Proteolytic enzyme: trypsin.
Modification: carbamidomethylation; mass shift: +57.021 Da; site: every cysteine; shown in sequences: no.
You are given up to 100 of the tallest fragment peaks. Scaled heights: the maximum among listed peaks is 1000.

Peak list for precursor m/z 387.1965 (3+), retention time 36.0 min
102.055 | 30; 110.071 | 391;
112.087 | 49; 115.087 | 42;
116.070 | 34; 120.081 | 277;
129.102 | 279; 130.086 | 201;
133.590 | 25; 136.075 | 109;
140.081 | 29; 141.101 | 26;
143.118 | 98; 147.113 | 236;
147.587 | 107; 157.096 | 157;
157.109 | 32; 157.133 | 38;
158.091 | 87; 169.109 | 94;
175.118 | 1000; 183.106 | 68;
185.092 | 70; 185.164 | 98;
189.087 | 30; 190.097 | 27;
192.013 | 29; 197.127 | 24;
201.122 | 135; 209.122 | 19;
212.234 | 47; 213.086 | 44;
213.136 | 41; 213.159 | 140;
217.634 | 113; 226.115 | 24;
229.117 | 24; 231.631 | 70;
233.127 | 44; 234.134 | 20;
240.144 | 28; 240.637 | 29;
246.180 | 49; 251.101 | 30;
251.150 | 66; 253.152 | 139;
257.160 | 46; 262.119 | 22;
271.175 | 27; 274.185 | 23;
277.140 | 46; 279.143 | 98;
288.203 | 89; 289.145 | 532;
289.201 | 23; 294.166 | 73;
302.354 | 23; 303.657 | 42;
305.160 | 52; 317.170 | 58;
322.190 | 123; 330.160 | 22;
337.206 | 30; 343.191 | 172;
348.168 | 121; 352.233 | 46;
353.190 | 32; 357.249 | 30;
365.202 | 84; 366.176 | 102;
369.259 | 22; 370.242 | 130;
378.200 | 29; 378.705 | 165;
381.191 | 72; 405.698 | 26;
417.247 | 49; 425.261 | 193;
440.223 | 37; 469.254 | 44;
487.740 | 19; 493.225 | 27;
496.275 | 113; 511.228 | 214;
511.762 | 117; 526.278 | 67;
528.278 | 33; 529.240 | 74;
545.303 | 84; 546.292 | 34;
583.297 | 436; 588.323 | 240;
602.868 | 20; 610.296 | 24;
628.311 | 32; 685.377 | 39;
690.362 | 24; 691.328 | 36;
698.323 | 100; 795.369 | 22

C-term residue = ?
Arginine, written R.

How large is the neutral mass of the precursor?
1158.568 Da, i.e. (m/z − 1.00728) × 3.

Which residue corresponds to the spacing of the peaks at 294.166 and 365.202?
Gap of 71.036 observed, consistent with residue mass 71.037 for alanine (A).

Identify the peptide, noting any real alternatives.
HRAPN[Deamidated]GGFFR (confidence 0.99)

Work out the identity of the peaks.
mz,ion
175.118,y1
289.145,b5^2
583.297,y5
110.071,immonium H
120.081,immonium F
322.190,y2
511.762,y9^2
147.587,b2^2
698.323,y6
158.091,y1-17
365.202,b3
294.166,b2
381.191,precursor-18^3
185.092,int(PN[Deamidated]-28)
231.631,b4^2
183.106,b3^2
526.278,y4
305.160,y2-17
112.087,immonium R-17
277.140,b2-17
469.254,y3
213.086,int(PN[Deamidated])
440.223,int(RAPN[Deamidated])
691.328,b7
157.109,y1-18
337.206,a3
262.119,int(GGF)
795.369,y7

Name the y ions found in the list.
y1, y2, y3, y4, y5, y6, y7 and y9.